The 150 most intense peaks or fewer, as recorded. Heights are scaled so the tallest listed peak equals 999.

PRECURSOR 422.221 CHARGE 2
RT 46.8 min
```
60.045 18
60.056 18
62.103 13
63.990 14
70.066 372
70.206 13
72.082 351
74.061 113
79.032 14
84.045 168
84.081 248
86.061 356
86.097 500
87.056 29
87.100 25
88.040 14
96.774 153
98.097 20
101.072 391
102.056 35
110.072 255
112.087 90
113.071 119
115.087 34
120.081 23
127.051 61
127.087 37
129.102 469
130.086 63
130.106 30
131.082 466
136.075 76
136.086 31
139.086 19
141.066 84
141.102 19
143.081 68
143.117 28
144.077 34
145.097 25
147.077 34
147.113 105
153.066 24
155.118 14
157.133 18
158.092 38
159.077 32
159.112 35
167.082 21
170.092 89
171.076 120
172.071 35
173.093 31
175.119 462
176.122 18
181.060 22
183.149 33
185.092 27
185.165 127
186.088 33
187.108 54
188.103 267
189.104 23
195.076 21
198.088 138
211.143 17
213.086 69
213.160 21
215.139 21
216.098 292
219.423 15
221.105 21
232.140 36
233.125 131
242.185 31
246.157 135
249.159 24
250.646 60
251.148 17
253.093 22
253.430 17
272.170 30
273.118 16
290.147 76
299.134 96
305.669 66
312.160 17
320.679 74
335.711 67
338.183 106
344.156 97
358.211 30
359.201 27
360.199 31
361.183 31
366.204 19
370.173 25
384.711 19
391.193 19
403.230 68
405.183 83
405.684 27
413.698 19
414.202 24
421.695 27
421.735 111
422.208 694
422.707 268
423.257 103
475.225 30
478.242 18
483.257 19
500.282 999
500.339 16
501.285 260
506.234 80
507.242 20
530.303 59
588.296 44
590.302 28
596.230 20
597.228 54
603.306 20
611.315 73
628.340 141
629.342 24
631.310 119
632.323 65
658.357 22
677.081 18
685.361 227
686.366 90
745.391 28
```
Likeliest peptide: (cam)-TGQPLDR - strong
Chemical formula: C34H58N12O13; Intensity explained: 46%; Bond coverage: 6 of 6
Fragment ions: imm(P) at 70.066; imm(T) at 74.061; imm(Q-NH3) at 84.045; imm(L/I) at 86.097; imm(L/I) isotope at 87.100; imm(D) at 88.040; imm(Q) at 101.072; imm(R-NH3) at 112.087; a1 at 131.082; y1-NH3 at 158.092; b1 at 159.077; y1 at 175.119; y1 isotope at 176.122; internal PL-CO at 183.149; internal GQ at 186.088; a2 at 188.103; a2 isotope at 189.104; b2-H2O at 198.088; internal PL at 211.143; b2 at 216.098; y4++ at 250.646; y4++ isotope at 251.148; y2-NH3 at 273.118; y2 at 290.147; y5-H2O++ at 305.669; b3 at 344.156; y3 at 403.230; y4-NH3 at 483.257; y4 at 500.282; y4 isotope at 501.285; y5-NH3 at 611.315; y5 at 628.340; y5 isotope at 629.342; y6 at 685.361; y6 isotope at 686.366

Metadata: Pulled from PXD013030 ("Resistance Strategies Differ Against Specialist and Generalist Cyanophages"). Sample details: organism: Synechococcus; treatment: cyanophage infection. The protein sample was treated with trypsin for digestion. Acquired on Q Exactive with HCD.